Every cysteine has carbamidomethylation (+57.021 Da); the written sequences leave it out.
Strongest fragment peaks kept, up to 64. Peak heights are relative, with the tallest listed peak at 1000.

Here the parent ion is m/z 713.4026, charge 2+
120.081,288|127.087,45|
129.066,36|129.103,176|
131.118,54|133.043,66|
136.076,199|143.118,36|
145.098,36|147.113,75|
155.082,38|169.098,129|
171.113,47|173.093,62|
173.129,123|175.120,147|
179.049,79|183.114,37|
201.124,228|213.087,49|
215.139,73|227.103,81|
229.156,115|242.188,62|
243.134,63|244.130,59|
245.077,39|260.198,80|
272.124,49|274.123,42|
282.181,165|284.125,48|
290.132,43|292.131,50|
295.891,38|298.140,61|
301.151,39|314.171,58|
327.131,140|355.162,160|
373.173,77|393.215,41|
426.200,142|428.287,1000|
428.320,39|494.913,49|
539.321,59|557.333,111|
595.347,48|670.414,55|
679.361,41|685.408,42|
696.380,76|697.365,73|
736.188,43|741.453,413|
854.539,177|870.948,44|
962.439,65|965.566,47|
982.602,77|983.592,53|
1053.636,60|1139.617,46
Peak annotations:
y1-H2O+: 129.103
internal TA-CO: 145.098
y1+: 147.113
internal TA-H2O: 155.082
internal PA: 169.098
internal TA: 173.093
internal VT-CO: 173.129
internal VT-H2O: 183.114
internal VT: 201.124
internal LQ[Deamidated]-CO: 215.139
internal Q[Deamidated]P: 227.103
y2-H2O+: 242.188
internal LQ[Deamidated]: 243.134
a3+: 244.130
y2+: 260.198
b3+: 272.124
internal PAL: 282.181
internal Q[Deamidated]PA: 298.140
internal TAQ: 301.151
internal ALQ[Deamidated]: 314.171
b4-H2O+: 355.162
b4+: 373.173
b5-H2O+: 426.200
y4+: 428.287
y5+: 557.333
y6+: 670.414
y7+: 741.453
y8+: 854.539
y9-NH3+: 965.566
y9+: 982.602
y10+: 1053.636
Sequence: GDVTAQIALQ[Deamidated]PALK, 0.99
PTMs: deamidation on Q10 | Formula: C63H108N16O21 | Theoretical neutral mass: 1424.7875 Da | Cleavages seen: 10 of 13 | Species: Homo sapiens | Measured neutral mass: 1424.791 Da | Stretches of unproven order: G1-V3, P11-A12

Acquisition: Material from Homo sapiens was analysed. Conditions of this sample: material: sputum. Protein cleavage by trypsin. The instrument used was Q Exactive HF.